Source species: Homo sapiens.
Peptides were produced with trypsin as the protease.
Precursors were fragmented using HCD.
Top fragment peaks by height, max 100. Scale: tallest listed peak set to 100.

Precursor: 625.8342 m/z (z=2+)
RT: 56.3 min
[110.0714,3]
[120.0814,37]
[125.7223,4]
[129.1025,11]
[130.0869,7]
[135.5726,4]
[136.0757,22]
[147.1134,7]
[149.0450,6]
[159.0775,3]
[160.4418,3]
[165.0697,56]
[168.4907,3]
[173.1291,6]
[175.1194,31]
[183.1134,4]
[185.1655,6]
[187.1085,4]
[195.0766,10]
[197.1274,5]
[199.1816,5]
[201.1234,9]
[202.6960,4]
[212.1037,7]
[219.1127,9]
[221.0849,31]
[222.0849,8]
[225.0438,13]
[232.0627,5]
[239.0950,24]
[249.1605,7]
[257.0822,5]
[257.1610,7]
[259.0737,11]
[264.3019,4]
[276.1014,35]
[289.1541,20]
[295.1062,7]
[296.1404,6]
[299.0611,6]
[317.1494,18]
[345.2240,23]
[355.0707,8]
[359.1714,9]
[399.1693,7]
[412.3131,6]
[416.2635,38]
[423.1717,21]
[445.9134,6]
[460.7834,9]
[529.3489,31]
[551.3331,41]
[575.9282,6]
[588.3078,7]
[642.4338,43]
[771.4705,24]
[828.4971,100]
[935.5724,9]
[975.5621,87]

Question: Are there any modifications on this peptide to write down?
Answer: Yes. To report: oxidation on M1.

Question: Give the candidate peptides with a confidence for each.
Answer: M(+15.99)QFGELLAAVR
P(correct): 0.99
Next best: -

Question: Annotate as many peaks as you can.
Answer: y1 at 175.1194; y3 at 345.2240; y4 at 416.2635; y5 at 529.3489; y6 at 642.4338; y7 at 771.4705; y8 at 828.4971; y9 at 975.5621; b2 at 276.1014; b3 at 423.1717; y2-17 at 257.1610; b2-64 at 212.1037; b2-17 at 259.0737; b3-64 at 359.1714; imm. F at 120.0814

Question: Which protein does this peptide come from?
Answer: Tripartite motif-containing protein 16-like protein (TRIM16L, Q309B1), residues 1 to 11; number of other genes with the same peptide: 1.